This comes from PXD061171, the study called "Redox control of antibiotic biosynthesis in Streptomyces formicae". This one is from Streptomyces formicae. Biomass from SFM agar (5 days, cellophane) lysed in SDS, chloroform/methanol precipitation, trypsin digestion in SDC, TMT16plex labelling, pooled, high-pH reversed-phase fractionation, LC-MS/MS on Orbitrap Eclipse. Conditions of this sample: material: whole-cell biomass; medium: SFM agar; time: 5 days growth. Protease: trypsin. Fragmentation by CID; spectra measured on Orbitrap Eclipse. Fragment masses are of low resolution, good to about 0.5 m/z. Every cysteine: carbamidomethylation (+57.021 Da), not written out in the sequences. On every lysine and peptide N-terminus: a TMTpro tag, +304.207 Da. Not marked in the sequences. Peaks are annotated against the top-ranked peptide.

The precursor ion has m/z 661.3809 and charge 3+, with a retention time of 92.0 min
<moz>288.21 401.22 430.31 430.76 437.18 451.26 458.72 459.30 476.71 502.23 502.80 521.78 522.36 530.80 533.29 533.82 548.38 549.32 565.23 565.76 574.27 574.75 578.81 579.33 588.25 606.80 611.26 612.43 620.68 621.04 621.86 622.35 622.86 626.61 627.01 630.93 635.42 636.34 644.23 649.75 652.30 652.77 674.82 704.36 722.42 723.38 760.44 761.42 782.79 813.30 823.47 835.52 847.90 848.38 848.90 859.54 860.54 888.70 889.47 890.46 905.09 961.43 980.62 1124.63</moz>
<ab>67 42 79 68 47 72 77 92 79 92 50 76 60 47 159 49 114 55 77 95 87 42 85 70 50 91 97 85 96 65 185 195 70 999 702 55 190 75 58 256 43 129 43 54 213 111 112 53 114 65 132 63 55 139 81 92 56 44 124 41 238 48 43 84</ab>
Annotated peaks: y2 at 288.21, y3 at 401.22, y4 at 548.38, y5 at 635.42, y6 at 722.42, y7 at 835.52, y10^2 at 533.82, b5 at 760.44, b6 at 859.54, b8^2 at 502.23, b9^2 at 530.80, b10^2 at 574.27, b11^2 at 630.93, b15^2 at 848.38, y6-H2O at 704.36, b9-H2O^2 at 521.78, b11-H2O^2 at 621.86, y4+i at 549.32, y5+i at 636.34, y6+i at 723.38, b5+i at 761.42, b6+i at 860.54
Candidate: VVEAGVGSGSLSSFLLR
Estimated probability: 90%
Matched intensity: 28% | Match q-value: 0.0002 | Neutral mass: 1981.121 Da